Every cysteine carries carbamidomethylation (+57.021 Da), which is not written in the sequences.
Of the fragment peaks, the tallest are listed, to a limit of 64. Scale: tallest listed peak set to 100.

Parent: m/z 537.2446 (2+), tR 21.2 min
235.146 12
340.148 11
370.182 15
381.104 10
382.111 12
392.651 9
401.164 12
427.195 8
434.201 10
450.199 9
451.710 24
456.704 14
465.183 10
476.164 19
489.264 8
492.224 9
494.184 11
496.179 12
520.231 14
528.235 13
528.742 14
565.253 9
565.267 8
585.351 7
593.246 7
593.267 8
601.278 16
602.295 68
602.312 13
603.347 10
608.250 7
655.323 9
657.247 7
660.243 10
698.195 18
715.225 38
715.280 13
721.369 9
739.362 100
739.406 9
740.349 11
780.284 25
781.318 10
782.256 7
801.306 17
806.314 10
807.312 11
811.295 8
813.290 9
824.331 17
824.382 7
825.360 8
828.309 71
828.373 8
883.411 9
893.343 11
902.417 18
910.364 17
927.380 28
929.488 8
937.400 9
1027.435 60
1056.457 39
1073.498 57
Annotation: 602.295 is y4, 739.362 is y5 +H, 370.182 is y5^2+, 902.417 is y6 +Y, 451.710 is y6^2+, 715.225 is b5, 828.309 is b6 +L, 927.380 is b7 +V, 698.195 is b5-17, 528.235 is precursor-18^2+, 494.184 is internal HY(ph)L, 593.246 is internal HY(ph)LV, 657.247 is internal YHY(ph)L, 528.742 is precursor-18^2+ isotope
Peptide candidates:
1. GNYHY(ph)LVK (confidence 99%)
Modified residues: phosphorylation on Y5
Monoisotopic mass: 1072.4743 Da
Mass error: +0.3 ppm
Cleavages seen: 6 of 7
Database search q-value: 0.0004
Protein match: Chromodomain-helicase-DNA-binding protein 3 (CHD3, Q12873)
Location: 645-652

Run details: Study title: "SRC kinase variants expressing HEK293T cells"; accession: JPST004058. Species: Homo sapiens. HEK293T cells expressing GFP-fused SRC kinase domain variants were compared with GFP-only control cells. Phosphopeptides were enriched and analysed by phosphoproteomics to study the effects of the variants. Sample conditions: strain: HEK293T; material: cell lysate; extract: TiO2 phosphopeptide enrichment. Protein digestion was performed with trypsin.